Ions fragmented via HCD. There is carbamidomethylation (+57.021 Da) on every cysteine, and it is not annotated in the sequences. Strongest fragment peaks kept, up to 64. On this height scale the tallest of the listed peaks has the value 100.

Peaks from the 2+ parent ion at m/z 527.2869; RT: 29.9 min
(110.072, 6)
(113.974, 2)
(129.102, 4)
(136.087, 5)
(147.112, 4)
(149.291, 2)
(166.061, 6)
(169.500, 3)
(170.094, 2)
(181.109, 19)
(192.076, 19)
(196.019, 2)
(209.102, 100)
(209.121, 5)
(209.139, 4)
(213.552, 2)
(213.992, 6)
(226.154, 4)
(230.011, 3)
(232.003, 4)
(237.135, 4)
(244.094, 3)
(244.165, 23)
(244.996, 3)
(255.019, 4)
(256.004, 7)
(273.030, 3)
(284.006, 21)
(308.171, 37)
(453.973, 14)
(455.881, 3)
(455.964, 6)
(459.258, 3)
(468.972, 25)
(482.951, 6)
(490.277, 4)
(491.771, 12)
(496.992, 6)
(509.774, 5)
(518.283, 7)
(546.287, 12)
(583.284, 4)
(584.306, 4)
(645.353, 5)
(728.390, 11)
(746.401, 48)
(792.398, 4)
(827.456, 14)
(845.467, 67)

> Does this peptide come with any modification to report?
No modifications to list.

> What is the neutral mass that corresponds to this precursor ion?
Multiplying (m/z − 1.00728) by 2 gives a neutral mass of 1052.559 Da.

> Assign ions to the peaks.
[(147.112, "y1"), (244.165, "y2"), (459.258, "y5"), (546.287, "y6"), (645.353, "y7"), (746.401, "y8"), (845.467, "y9"), (491.771, "y10^2"), (209.102, "b2"), (308.171, "b3"), (129.102, "y1-H2O"), (226.154, "y2-H2O"), (728.390, "y8-H2O"), (827.456, "y9-H2O"), (490.277, "b5-H2O"), (792.398, "b9-H2O"), (181.109, "a2"), (518.283, "p-H2O^2"), (209.139, "int. HV-CO"), (237.135, "int. HV"), (110.072, "imm. H")]

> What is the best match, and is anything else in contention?
AHVTVSGGTPK (confident, 99%)

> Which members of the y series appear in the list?
y1, y2, y5, y6, y7, y8, y9 and y10.